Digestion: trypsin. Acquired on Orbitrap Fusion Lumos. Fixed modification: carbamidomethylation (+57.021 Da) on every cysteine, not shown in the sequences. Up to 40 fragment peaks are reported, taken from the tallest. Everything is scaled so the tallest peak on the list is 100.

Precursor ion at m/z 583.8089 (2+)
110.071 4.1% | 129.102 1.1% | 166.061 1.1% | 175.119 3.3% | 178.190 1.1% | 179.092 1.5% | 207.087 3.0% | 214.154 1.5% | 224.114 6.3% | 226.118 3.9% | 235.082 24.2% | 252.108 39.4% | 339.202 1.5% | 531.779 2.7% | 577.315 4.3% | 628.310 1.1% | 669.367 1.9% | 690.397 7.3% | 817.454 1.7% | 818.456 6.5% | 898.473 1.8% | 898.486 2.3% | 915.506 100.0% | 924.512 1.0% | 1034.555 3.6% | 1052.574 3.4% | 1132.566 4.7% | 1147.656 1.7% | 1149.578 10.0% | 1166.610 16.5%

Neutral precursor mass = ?
Using (m/z − 1.00728) × 2, the mass is 1165.603 Da.

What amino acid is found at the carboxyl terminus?
R, arginine.

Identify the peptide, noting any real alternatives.
NHPQLSAMIR
Match probability: 0.99
Alternatives: none

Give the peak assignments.
110.071 Imm-H, 175.119 y1, 224.114 a2, 226.118 internal PQ, 235.082 b2-NH3, 252.108 b2, 339.202 internal PQL, 577.315 y5, 628.310 internal PQLSAM, 690.397 y6, 818.456 y7, 898.486 y8-NH3, 915.506 y8, 1034.555 y9-H2O, 1052.574 y9, 1166.610 p

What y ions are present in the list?
y1, y5, y6, y7, y8 and y9.